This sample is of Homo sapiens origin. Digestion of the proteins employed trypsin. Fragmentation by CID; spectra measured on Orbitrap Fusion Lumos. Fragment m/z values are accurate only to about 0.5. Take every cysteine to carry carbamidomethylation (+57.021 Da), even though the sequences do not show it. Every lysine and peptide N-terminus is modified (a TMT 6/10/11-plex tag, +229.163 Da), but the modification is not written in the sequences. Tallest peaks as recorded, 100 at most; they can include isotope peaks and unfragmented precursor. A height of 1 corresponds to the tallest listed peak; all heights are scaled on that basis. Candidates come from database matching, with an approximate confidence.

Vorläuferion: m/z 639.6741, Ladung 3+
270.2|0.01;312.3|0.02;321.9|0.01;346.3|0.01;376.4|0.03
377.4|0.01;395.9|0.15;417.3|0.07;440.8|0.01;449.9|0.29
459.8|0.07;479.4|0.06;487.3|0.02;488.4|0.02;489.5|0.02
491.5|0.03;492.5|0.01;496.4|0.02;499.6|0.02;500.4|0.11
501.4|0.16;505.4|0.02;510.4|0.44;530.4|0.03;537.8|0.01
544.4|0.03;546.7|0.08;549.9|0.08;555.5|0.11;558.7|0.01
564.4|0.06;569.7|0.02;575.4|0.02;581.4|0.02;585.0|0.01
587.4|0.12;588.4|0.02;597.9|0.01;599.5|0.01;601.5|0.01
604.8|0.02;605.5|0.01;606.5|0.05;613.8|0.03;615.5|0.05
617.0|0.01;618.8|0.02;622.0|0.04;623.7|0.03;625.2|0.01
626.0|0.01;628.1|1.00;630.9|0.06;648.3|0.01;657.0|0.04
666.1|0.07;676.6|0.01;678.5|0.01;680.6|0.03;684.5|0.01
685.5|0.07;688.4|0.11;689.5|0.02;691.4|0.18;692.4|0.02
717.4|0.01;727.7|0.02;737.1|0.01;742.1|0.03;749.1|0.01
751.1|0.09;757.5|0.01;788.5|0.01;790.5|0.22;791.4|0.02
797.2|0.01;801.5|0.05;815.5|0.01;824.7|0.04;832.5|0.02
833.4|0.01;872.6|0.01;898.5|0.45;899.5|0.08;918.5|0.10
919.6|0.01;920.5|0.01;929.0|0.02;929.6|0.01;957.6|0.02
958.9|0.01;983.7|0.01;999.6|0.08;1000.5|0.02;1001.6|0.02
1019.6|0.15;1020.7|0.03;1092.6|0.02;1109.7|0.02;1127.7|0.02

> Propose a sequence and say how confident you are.
QADFVQTPITGIFGGH (very strong)

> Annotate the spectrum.
417.3 is y4 | 530.4 is y5 | 587.4 is y6 | 688.4 is y7 | 801.5 is y8 | 898.5 is y9 | 449.9 is y9²⁺ | 999.6 is y10 | 500.4 is y10²⁺ | 1127.7 is y11 | 564.4 is y11²⁺ | 613.8 is y12²⁺ | 544.4 is b3 | 691.4 is b4 | 790.5 is b5 | 395.9 is b5²⁺ | 918.5 is b6 | 1019.6 is b7 | 510.4 is b7²⁺ | 615.5 is b9²⁺ | 666.1 is b10²⁺ | 751.1 is b12²⁺ | 824.7 is b13²⁺ | 1109.7 is y11-H2O | 555.5 is y11-H2O²⁺ | 1001.6 is b7-H2O | 549.9 is b8-H2O²⁺ | 606.5 is b9-H2O²⁺ | 657.0 is b10-H2O²⁺ | 685.5 is b11-H2O²⁺ | 742.1 is b12-H2O²⁺ | 588.4 is y6 isotope | 689.5 is y7 isotope | 692.4 is b4 isotope | 791.4 is b5 isotope | 899.5 is y9 isotope | 919.6 is b6 isotope | 1000.5 is y10 isotope | 1020.7 is b7 isotope

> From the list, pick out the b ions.
b3, b4, b5, b6, b7, b9, b10, b12 and b13.

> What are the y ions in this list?
y4, y5, y6, y7, y8, y9, y10, y11 and y12.

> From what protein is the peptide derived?
Ubiquitin carboxyl-terminal hydrolase 10 (USP10, Q14694), residues 594 to 609.

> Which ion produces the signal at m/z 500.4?
m/z 500.4 is identified as y10²⁺, representing the last 10 residues (TPITGIFGGH), charge 2+.